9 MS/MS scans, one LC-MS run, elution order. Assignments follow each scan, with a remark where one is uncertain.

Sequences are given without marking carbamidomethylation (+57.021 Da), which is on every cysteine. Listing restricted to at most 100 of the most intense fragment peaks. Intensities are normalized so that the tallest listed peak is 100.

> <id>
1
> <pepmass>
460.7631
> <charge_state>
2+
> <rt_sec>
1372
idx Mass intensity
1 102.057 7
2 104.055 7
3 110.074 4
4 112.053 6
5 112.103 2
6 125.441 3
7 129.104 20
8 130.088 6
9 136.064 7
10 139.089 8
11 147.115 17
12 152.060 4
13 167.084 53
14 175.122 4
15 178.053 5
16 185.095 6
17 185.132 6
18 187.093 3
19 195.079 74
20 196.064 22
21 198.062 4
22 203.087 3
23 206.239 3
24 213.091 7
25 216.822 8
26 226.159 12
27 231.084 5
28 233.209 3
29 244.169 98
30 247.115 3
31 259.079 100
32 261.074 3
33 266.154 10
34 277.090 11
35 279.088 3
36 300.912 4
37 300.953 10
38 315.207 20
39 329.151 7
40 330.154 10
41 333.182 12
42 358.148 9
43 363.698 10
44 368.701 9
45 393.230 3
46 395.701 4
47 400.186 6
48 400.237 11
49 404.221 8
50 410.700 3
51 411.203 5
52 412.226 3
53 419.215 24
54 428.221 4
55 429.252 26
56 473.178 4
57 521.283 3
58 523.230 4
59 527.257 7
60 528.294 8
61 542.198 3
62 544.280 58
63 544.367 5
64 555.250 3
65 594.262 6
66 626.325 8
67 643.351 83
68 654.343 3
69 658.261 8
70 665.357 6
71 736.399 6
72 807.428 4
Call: LAAHQPQR (confidence 80%)
Precursor neutral mass: 919.512 Da
Matched peaks:
- 110.074: H immonium
- 175.122: y1
- 185.132: b2
- 333.182: y5^2
- 368.701: y6^2
- 393.230: b4
- 395.701: y7-NH3^2
- 400.237: y3
- 404.221: y7^2
- 521.283: b5
- 528.294: y4
- 665.357: y5
- 736.399: y6
- 807.428: y7

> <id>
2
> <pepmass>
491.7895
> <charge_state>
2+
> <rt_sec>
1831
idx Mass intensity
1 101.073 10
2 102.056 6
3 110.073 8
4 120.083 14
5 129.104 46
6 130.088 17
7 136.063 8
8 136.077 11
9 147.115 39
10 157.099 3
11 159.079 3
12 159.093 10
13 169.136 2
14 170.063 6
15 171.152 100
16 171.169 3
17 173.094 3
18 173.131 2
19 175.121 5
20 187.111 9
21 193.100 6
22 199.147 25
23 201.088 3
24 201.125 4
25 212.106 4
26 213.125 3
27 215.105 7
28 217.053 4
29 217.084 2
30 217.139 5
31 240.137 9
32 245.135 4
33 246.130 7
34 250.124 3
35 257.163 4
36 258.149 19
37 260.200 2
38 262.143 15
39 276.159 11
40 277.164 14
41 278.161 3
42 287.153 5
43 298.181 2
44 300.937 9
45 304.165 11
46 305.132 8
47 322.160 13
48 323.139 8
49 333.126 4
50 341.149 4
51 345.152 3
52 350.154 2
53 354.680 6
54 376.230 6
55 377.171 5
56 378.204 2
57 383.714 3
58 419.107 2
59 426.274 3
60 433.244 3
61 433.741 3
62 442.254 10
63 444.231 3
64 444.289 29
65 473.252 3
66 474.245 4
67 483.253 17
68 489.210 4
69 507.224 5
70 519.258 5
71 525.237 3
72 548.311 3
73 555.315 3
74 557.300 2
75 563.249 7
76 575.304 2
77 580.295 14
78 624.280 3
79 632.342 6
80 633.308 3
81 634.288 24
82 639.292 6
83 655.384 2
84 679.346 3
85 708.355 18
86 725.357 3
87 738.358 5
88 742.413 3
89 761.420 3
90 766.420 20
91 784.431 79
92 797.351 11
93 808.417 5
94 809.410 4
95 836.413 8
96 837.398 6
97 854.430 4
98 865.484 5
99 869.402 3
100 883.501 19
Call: VVET(-h2o)QPSIK (confidence 70%); alternatively VVE(-h2o)TQPSIK (confidence 20%)
Positional isomers that this scan does not fully resolve.
Precursor neutral mass: 981.564 Da
Matched peaks, taking the likeliest candidate:
- 101.073: Q immonium
- 102.056: E immonium
- 129.104: y1-H2O
- 130.088: y1-NH3
- 147.115: y1
- 171.152: a2
- 199.147: b2
- 260.200: y2
- 278.161: y5-NH3^2
- 298.181: PSI internal
- 323.139: ET(-h2o)Q-H2O internal
- 341.149: ET(-h2o)Q internal
- 383.714: y7-H2O^2
- 426.274: y4-H2O
- 433.244: y8-H2O^2
- 433.741: y8-NH3^2
- 442.254: y8^2
- 444.289: y4
- 655.384: y6
- 766.420: y7-H2O
- 784.431: y7
- 865.484: y8-H2O
- 883.501: y8

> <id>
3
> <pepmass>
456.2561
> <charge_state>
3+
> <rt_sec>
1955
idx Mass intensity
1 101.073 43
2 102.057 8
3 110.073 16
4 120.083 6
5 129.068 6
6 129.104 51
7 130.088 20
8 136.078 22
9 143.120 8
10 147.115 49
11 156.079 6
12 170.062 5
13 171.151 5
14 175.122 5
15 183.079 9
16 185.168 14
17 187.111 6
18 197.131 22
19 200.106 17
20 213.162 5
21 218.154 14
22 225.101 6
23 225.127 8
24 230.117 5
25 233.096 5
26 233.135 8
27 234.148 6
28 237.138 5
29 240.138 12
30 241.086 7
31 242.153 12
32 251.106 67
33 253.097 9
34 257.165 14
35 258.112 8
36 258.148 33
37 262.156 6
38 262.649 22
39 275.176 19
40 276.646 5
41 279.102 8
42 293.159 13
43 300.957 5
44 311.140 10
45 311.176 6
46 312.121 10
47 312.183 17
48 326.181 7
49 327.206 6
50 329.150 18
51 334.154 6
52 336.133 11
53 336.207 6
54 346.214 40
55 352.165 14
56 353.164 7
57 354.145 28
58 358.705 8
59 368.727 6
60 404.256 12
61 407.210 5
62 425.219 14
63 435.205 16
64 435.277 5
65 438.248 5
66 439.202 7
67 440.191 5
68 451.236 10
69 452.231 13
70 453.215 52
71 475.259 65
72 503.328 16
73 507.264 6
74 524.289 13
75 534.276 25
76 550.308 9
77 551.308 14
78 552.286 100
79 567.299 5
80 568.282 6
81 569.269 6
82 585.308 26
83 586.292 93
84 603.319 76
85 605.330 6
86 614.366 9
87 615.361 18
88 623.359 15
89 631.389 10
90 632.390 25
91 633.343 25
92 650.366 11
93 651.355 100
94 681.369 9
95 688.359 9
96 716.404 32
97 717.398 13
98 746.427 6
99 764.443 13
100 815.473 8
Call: TN(deam)HVVVIQEAQK (confidence 95%)
Bonds covered: 9 of 11
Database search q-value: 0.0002
Precursor neutral mass: 1365.746 Da
Matched peaks:
- 101.073: Q immonium
- 102.057: E immonium
- 110.073: H immonium
- 129.104: y1-H2O
- 130.088: y1-NH3
- 147.115: y1
- 185.168: VI-CO internal
- 200.106: AQ internal
- 213.162: VI internal
- 225.101: N(deam)H-CO internal
- 230.117: QE-CO internal
- 237.138: HV internal
- 242.153: IQ internal
- 253.097: N(deam)H internal
- 257.165: y2-H2O
- 258.112: QE internal
- 258.148: y2-NH3
- 275.176: y2
- 276.646: b5^2
- 293.159: y5-H2O^2
- 311.140: QEA-H2O internal
- 326.181: b6^2
- 329.150: QEA internal
- 336.133: b3-H2O
- 336.207: HVV internal
- 346.214: y3
- 352.165: N(deam)HV internal
- 354.145: b3
- 358.705: y6^2
- 425.219: a4
- 435.205: b4-H2O
- 435.277: HVVV internal
- 451.236: N(deam)HVV internal
- 453.215: b4
- 475.259: y4
- 524.289: a5
- 534.276: b5-H2O
- 552.286: b5
- 585.308: y5-H2O
- 586.292: y5-NH3
- 603.319: y5
- 623.359: a6
- 651.355: b6
- 716.404: y6
- 746.427: b7-H2O
- 764.443: b7
- 815.473: y7

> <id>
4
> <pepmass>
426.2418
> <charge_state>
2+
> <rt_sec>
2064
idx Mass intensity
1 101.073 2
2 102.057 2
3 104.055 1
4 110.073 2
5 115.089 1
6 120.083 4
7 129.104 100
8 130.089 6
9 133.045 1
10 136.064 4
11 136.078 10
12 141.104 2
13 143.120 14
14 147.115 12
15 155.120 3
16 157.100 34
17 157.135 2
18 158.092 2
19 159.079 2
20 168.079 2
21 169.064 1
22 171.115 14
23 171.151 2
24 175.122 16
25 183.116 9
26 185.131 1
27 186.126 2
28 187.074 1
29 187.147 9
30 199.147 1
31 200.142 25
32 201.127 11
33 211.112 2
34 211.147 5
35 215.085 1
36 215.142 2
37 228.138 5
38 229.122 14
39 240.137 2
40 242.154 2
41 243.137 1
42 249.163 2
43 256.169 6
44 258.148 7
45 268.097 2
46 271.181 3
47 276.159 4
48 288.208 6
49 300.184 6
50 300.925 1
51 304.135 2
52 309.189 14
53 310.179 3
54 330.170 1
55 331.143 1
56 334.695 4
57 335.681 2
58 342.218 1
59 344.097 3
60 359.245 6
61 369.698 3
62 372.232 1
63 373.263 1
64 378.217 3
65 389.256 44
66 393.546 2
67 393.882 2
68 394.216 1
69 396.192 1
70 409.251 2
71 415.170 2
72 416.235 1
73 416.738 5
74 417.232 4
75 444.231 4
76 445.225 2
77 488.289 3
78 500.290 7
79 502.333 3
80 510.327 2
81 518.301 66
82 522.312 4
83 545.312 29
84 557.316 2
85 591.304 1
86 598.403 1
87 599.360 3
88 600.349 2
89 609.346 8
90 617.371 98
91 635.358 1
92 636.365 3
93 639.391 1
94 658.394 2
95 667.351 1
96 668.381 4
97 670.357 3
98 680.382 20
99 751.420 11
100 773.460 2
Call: ELSYAIR (confidence 65%)
Precursor neutral mass: 850.469 Da
Matched peaks:
- 102.057: a1
- 136.078: Y immonium
- 158.092: y1-NH3
- 175.122: y1
- 215.142: a2
- 243.137: b2
- 271.181: y2-NH3
- 288.208: y2
- 330.170: b3
- 342.218: y3-NH3
- 359.245: y3
- 417.232: parent-H2O^2
- 522.312: y4
- 609.346: y5

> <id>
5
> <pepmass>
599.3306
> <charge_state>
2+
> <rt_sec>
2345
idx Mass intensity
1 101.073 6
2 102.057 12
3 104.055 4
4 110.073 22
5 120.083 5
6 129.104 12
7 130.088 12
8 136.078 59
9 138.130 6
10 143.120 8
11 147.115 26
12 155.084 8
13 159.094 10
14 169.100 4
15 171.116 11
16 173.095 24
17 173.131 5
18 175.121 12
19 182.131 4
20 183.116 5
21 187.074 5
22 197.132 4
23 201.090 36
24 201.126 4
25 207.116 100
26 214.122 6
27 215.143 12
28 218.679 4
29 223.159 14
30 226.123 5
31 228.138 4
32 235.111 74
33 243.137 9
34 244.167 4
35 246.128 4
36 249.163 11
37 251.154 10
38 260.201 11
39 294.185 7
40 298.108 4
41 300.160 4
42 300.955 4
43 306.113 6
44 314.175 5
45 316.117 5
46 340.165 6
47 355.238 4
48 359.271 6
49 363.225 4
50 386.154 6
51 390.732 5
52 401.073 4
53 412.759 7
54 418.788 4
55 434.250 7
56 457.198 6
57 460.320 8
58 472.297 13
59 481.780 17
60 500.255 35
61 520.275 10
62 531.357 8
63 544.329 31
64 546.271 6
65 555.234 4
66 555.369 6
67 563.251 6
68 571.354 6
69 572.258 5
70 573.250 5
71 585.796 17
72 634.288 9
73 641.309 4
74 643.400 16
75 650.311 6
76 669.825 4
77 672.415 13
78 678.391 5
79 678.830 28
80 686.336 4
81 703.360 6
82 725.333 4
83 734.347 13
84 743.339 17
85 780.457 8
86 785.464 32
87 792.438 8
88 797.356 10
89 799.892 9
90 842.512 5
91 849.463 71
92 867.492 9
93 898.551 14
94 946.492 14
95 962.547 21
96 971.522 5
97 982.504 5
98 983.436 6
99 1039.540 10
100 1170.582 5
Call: AYIGNM(ox)ATVIK as its M+1 isotope (confidence 99%)
Bonds covered: 9 of 10
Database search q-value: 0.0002
Precursor neutral mass: 1196.647 Da (M+1 peak)
Matched peaks:
- 104.055: M immonium
- 129.104: y1-H2O
- 130.088: y1-NH3
- 136.078: Y immonium
- 147.115: y1
- 207.116: a2
- 235.111: b2
- 260.201: y2
- 359.271: y3
- 460.320: y4
- 481.780: y9^2
- 531.357: y5
- 678.391: y6
- 785.464: y8-CH4SO
- 792.438: y7
- 849.463: y8
- 898.551: y9-CH4SO
- 962.547: y9

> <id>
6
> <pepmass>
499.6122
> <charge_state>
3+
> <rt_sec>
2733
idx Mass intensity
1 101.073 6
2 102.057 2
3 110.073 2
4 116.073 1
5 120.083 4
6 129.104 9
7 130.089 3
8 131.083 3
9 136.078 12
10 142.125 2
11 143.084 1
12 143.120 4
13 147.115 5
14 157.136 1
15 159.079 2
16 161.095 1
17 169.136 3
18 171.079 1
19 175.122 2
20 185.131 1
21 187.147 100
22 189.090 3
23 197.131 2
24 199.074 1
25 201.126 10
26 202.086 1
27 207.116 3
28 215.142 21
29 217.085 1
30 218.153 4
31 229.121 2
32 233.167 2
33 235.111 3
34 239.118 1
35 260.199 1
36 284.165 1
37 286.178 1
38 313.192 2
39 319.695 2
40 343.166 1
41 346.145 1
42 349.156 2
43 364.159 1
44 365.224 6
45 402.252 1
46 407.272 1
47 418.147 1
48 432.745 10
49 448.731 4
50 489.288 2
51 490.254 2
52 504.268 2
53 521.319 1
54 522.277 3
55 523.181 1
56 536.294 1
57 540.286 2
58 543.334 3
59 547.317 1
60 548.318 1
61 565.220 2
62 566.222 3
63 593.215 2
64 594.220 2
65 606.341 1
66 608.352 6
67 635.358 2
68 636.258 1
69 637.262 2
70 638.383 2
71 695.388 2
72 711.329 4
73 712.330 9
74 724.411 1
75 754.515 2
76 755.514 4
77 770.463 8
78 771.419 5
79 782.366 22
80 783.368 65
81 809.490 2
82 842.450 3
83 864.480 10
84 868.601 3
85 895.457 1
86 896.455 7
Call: VTHTTIAYSNFLK as its M+2 isotope (confidence 90%)
Bonds covered: 9 of 12
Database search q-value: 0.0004
Precursor neutral mass: 1495.815 Da (M+2 peak)
Matched peaks:
- 110.073: H immonium
- 120.083: F immonium
- 129.104: y1-H2O
- 130.089: y1-NH3
- 136.078: Y immonium
- 147.115: y1
- 201.126: b2
- 260.199: y2
- 407.272: y3
- 521.319: y4
- 522.277: b5-H2O
- 540.286: b5
- 608.352: y5
- 635.358: b6-H2O
- 724.411: b7
- 771.419: y6
- 842.450: y7

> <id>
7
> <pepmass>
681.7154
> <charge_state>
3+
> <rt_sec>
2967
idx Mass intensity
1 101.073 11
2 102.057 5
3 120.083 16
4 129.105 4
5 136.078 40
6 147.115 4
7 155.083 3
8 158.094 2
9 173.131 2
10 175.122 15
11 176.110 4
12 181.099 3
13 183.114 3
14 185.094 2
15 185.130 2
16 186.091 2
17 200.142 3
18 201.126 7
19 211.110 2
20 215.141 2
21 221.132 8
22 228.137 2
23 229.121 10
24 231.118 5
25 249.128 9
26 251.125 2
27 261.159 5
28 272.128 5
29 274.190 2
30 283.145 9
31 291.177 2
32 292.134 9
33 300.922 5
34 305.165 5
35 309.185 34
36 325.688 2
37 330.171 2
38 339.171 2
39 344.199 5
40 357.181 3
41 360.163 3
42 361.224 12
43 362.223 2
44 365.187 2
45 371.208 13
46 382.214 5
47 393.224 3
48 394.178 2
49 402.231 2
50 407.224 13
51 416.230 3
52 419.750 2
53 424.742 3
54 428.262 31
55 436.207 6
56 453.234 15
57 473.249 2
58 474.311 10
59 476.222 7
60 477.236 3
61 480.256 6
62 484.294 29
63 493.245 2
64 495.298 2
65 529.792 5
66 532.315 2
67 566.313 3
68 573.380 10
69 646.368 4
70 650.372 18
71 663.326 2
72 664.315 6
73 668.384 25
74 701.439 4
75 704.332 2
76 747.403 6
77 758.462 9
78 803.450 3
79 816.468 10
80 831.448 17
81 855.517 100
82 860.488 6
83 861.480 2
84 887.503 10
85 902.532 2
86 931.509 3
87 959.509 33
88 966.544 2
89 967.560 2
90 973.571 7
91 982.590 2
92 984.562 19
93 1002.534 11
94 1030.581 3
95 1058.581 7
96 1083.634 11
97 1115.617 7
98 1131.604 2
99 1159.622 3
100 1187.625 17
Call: unknown
Precursor neutral mass: 2042.124 Da

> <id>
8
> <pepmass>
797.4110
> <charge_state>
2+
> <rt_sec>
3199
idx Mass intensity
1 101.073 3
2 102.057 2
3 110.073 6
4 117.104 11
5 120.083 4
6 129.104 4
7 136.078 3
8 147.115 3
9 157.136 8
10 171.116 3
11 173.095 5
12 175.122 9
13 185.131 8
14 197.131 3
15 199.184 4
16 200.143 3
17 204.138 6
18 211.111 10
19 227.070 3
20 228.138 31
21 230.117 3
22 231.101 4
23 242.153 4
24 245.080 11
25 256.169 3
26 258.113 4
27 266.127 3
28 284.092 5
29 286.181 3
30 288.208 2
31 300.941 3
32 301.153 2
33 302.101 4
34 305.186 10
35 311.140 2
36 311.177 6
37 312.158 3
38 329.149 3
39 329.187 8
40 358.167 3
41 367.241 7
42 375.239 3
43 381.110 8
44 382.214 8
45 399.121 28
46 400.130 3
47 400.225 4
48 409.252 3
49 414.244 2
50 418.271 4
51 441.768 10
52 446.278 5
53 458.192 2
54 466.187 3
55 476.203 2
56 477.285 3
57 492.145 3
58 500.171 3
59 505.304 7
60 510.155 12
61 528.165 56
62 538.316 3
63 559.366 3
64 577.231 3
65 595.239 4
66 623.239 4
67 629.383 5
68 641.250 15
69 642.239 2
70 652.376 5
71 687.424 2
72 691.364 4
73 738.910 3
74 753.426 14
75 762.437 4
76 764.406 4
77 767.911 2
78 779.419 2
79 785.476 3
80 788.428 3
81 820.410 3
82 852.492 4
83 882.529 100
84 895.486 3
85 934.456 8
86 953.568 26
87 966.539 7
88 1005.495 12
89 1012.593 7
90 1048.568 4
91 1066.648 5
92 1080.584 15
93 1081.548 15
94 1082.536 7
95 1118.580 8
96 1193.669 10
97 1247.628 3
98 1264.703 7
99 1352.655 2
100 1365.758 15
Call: EN(-nh3)GDELAPGVNQLVR (confidence 70%)
Precursor neutral mass: 1592.807 Da
Matched peaks:
- 101.073: Q immonium
- 102.057: a1
- 175.122: y1
- 227.070: b2
- 284.092: b3
- 302.101: GDE internal
- 358.167: DEL internal
- 381.110: b4-H2O
- 399.121: b4
- 441.768: y8^2
- 477.285: y9^2
- 500.171: a5
- 510.155: b5-H2O
- 528.165: b5
- 623.239: b6-H2O
- 629.383: y5
- 641.250: b6
- 785.476: y7
- 882.529: y8
- 953.568: y9
- 1066.648: y10

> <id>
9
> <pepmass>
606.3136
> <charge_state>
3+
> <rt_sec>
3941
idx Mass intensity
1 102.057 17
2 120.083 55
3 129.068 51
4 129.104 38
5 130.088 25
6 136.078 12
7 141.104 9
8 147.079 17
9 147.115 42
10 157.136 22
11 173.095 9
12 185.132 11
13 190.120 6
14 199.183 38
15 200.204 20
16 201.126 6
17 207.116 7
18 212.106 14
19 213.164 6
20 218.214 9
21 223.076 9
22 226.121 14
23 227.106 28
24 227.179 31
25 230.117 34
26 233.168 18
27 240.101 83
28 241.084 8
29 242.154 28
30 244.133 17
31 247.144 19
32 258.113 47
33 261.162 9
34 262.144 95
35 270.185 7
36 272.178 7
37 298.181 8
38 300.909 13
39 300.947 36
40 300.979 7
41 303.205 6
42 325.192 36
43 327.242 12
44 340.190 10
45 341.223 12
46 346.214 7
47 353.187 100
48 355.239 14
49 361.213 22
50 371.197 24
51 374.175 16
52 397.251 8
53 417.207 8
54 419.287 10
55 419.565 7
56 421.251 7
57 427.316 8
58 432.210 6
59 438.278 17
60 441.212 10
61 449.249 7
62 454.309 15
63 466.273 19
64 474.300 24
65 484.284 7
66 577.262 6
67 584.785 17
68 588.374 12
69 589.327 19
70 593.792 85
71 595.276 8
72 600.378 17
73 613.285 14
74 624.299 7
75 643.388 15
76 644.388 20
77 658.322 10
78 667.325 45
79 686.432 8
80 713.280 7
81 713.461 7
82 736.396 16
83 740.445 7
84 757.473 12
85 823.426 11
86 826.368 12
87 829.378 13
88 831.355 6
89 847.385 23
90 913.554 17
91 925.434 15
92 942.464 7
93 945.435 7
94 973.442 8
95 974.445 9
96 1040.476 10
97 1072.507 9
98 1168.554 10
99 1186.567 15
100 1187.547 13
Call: EQLIFPEISFDLVDK and an aluminium ion in place of three protons (+23.958 Da), position not fixed by the fragments (confidence 90%)
Precursor neutral mass: 1815.919 Da
Matched peaks:
- 102.057: a1
- 120.083: F immonium
- 129.104: y1-H2O
- 130.088: y1-NH3
- 147.115: y1
- 199.183: LI-CO internal
- 201.126: IS internal
- 213.164: LV internal
- 227.179: LI internal
- 230.117: a2
- 233.168: IF-CO internal
- 240.101: b2-H2O
- 241.084: b2-NH3
- 242.154: QL internal
- 244.133: y2-H2O
- 258.113: b2
- 261.162: IF internal
- 262.144: y2
- 353.187: b3-H2O
- 355.239: QLI internal
- 361.213: y3
- 371.197: b3
- 466.273: b4-H2O
- 474.300: y4
- 484.284: b4
- 584.785: y10-H2O^2
- 589.327: y5
- 593.792: y10^2
- 658.322: y11-H2O^2
- 667.325: y11^2
- 713.280: PE(al)ISFD internal
- 736.396: y6
- 823.426: y7
- 1168.554: y10-H2O
- 1186.567: y10

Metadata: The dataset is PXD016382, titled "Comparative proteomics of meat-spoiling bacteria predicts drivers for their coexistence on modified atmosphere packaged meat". Conditions of this sample: material: bacterial cells; medium: meat simulation medium; time: exponential growth phase. Digestion enzyme: trypsin. Run on Q Exactive HF-X, fragmented with HCD.